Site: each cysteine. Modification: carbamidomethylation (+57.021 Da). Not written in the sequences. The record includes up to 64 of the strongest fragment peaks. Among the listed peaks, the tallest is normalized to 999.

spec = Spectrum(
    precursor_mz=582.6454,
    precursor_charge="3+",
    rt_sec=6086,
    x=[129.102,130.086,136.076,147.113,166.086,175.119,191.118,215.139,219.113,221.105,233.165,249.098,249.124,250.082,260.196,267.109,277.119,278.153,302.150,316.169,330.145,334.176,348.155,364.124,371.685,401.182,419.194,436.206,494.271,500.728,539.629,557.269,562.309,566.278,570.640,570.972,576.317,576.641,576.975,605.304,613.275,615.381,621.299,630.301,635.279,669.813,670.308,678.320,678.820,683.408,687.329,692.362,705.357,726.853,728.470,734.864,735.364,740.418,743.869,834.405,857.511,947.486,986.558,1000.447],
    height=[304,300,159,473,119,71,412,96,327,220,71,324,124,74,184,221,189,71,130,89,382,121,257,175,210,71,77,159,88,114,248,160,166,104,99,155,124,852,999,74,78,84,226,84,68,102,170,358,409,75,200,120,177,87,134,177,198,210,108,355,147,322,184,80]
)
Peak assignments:
129.102	y1-H2O
130.086	y1-NH3
147.113	y1
249.098	b2-H2O
260.196	y2
267.109	b2
364.124	b3-H2O
371.685	b6-H2O^2
436.206	b7-H2O^2
494.271	internal HDKL
500.728	b8-H2O^2
539.629	y13^3
557.269	b9-H2O^2
562.309	y9^2
566.278	b9^2
576.641	precursor-H2O^3
576.975	precursor-NH3^3
605.304	b5-H2O
615.381	y5
621.299	b10-H2O^2
630.301	b10^2
678.320	b11-H2O^2
678.820	b11-NH3^2
687.329	b11^2
728.470	y6
734.864	b12-H2O^2
735.364	b12-NH3^2
740.418	y12^2
743.869	b12^2
857.511	y7
986.558	y8
1000.447	b8-H2O
Best candidate: EHDKLHEEIQNLIK - 99%
Formula: C76H124N22O25
Precursor error: +2.0 ppm
Intensity explained: 61%
Bond coverage: 11 of 13
Species: Homo sapiens
Precursor neutral mass: 1744.914 Da
Stretches of unproven order: D3-L5

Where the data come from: Taxonomy: Homo sapiens. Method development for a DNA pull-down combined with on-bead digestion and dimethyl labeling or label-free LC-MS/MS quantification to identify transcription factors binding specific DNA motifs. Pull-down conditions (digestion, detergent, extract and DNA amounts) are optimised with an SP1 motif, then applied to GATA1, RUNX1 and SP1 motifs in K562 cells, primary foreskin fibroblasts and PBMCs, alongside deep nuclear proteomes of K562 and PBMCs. Conditions of this sample: material: peripheral blood mononuclear cell nuclear extract; treatment: none (nuclear proteome); extract: nuclear extract, FASP digest; method: label-free, SAX fractionation; fraction: SAX pH 5. For digestion, trypsin was used. MS2 fragmentation method: HCD.